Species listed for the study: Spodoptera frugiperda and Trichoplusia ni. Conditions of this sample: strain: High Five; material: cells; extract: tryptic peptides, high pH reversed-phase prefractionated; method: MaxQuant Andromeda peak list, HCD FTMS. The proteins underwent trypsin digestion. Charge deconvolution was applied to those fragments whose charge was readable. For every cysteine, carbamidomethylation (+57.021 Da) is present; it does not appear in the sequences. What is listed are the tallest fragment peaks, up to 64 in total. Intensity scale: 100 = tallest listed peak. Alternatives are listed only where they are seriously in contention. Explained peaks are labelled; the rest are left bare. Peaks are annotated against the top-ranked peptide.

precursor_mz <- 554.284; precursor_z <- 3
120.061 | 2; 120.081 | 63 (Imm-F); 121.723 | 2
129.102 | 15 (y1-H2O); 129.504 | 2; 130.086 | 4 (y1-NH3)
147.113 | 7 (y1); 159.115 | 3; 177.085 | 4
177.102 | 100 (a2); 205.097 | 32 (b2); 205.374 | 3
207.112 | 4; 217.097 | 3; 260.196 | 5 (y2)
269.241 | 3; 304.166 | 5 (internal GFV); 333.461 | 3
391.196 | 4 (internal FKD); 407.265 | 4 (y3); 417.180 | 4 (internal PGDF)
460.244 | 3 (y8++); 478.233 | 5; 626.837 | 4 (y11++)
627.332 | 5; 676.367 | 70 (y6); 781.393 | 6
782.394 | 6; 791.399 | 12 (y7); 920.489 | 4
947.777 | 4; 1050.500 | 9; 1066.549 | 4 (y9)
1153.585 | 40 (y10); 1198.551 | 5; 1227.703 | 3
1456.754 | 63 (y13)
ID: GFGFVSFKDPGDFIK (prob. 0.99)
Modifications: none
Elemental formula: C81H113N17O21
Intensity explained: 85%
Backbone bonds with an ion: 10 of 14
Measured neutral mass: 1659.830 Da